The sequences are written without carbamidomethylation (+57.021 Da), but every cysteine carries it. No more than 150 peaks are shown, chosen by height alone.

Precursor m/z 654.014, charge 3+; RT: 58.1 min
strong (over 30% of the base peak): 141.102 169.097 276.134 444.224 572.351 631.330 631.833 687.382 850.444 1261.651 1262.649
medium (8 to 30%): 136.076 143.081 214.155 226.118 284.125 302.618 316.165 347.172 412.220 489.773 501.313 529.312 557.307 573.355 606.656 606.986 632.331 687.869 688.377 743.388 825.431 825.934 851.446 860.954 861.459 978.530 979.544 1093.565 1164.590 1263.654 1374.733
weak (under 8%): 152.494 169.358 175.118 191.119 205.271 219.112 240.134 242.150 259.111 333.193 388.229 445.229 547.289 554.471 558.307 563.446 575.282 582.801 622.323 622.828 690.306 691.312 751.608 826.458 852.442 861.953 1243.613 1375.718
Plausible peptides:
- AAPAFQIPADKYDALVNR: 99%
Formula: C89H138N24O26
Theoretical neutral mass: 1959.0214 Da
Bond coverage: 14 of 17
Organism: Aspergillus brasiliensis
Observed mass: 1959.020 Da
Residues whose order the peaks leave open: F5-Q6, V16-N17
Labelled peaks: 136.076 = Y immonium, 141.102 = int AP-CO, 143.081 = b2, 169.097 = int AP, 175.118 = y1, 191.119 = int AF-CO, 214.155 = int QI-CO, 219.112 = int AF, 240.134 = b3, 242.150 = int QI, 276.134 = int FQ, 284.125 = int PAD, 316.165 = int PAF, 347.172 = int AFQ, 388.229 = y3, 412.220 = int PADK, 444.224 = int PAFQ, 445.229 = int PAFQ 13C, 489.773 = y8^2, 501.313 = y4, 547.289 = y9^2, 557.307 = int PAFQI, 558.307 = int PAFQI 13C, 572.351 = y5, 573.355 = y5 13C, 575.282 = int PADKY, 582.801 = y10^2, 606.656 = y16^3, 606.986 = y16^3 13C, 622.323 = y11-H2O^2, 622.828 = y11-NH3^2, 631.330 = y11^2, 631.833 = y11^2 13C, 632.331 = y11^2 13C2, 687.382 = y6, 687.869 = y12^2, 688.377 = y12^2 13C, 690.306 = int PADKYD, 691.312 = int PADKYD 13C, 743.388 = y13-NH3^2, 825.431 = y14^2, 825.934 = y14^2 13C, 850.444 = y7, 851.446 = y7 13C, 852.442 = y7 13C2, 860.954 = y15^2, 861.459 = y15^2 13C, 861.953 = y15^2 13C2, 978.530 = y8, 1093.565 = y9, 1164.590 = y10, 1261.651 = y11, 1262.649 = y11 13C, 1263.654 = y11 13C2, 1374.733 = y12

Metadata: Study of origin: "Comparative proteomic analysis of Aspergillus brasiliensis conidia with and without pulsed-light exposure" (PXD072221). The origin of the sample is Aspergillus brasiliensis CBS 101740. Recorded for this sample: strain: CBS 101740; material: conidia; treatment: pulsed light; dose: 1.24 J/cm2. Enzymatic digestion was performed using trypsin. Instrument: Q Exactive HF.